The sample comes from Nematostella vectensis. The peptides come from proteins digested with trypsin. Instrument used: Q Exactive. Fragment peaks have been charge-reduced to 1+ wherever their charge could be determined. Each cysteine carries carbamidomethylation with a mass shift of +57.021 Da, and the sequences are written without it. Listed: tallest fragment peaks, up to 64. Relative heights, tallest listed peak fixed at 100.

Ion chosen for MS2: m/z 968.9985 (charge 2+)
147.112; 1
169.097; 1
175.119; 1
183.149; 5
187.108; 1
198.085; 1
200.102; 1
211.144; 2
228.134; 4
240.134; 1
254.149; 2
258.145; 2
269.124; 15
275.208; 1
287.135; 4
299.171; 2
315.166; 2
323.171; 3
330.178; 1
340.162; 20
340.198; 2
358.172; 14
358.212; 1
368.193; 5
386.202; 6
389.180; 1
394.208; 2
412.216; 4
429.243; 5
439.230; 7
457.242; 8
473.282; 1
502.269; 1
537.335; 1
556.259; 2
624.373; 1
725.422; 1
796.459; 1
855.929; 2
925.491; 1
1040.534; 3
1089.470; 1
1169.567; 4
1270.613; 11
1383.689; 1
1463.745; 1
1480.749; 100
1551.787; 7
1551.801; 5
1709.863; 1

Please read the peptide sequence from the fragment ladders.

Precursor: m/z 968.9985; charge: 2+; neutral mass: 1935.982 Da.

y series | from C-terminus | start H2O + H+ (19.018):
y1 147.112: +128.094 = K
y2 275.208: +128.096 = K
y4 537.335: +262.127 = a gap that may be V + Y (this step gives no order)
y5 624.373: +87.038 = S
y6 725.422: +101.049 = T
y7 796.459: +71.037 = A
y8 925.491: +129.032 = E
y9 1040.534: +115.043 = D
y10 1169.567: +129.033 = E
y11 1270.613: +101.046 = T
y12 1383.689: +113.076 = L/I
y13 1480.749: +97.060 = P
y14 1551.787: +71.038 = A
y16 1709.863: +158.076 = a gap that may be A + S, or G + T (this step gives no order)
The gap from the last y ion to the whole peptide (MH+) is 227.13, which corresponds to a gap that may be A + R, or L/I + N, or Q + V (this step gives no order)

Start at 1.007 (a proton) and follow the b series from the N-terminus:
b? 228.134: +227.127 = a gap that may be A + R, or L/I + N, or Q + V (this step gives no order)
b? 315.166: +87.032 = S
b? 386.202: +71.036 = A
b? 457.242: +71.040 = A

These singly charged ions give only part of the sequence: {227.127}SAAPLTEDEATS{262.127}KK. L = Leu or Ile.

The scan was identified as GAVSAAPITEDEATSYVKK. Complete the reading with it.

GAV accounts for the 227.127 gap (calc. 227.127).
YV accounts for the 262.127 gap (calc. 262.132).
Whole peptide: calculated 1935.979 Da, measured 1935.982.

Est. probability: 99%
Interpreted peaks:
y1 147.112
internal AP 169.097
internal PI-28 183.149
internal VS 187.108
internal PI 211.144
b3 228.134
internal AAP 240.134
internal AVS 258.145
y2 275.208
b4 315.166
b5-18 368.193
b5 386.202
a6 429.243
b6-18 439.230
b6 457.242
y4 537.335
internal PITED 556.259
y5 624.373
y6 725.422
y7 796.459
y8 925.491
y9 1040.534
y10 1169.567
y11 1270.613
y12 1383.689
y13-17 1463.745
y13 1480.749
y14 1551.787
y16 1709.863